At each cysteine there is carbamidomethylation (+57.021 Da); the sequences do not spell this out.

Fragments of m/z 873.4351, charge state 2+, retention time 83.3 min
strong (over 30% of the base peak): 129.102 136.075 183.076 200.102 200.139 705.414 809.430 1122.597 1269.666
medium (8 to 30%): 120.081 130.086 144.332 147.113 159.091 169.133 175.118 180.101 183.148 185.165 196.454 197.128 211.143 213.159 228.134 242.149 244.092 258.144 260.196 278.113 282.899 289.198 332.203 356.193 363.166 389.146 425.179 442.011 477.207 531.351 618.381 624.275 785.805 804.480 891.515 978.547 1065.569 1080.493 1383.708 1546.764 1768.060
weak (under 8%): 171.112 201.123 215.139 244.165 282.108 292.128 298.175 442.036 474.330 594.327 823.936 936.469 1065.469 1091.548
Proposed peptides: {"AQYNFGSSSVSSGTLIK": "99%"}
Modified residues: none; Formula: C76H120N20O27; Calculated mass: 1744.8632 Da; Precursor error: -4.3 ppm; Intensity explained: 59%; Bond coverage: 14 of 16; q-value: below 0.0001
Peak labels:
120.081	imm F
129.102	y1-H2O
130.086	y1-NH3
136.075	imm Y
147.113	y1
183.076	b2-NH3
197.128	internal-TL-H2O
200.102	b2
215.139	internal-TL
260.196	y2
278.113	internal-YN
292.128	internal-QY
363.166	b3
425.179	internal-YNF
474.330	y4
477.207	b4
531.351	y5
618.381	y6
624.275	b5
705.414	y7
804.480	y8
891.515	y9
978.547	y10
1065.569	y11
1122.597	y12
1269.666	y13
1383.708	y14
1546.764	y15

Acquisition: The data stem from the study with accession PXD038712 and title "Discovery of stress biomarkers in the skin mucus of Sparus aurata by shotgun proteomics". Sampled organism(s): Sparus aurata. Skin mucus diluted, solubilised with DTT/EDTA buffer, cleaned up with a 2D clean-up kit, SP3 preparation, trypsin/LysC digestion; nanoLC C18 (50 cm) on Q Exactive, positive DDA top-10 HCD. Conditions of this sample: material: skin mucus; treatment: hypoxia. Digestion enzyme: trypsin. Acquired on Q Exactive.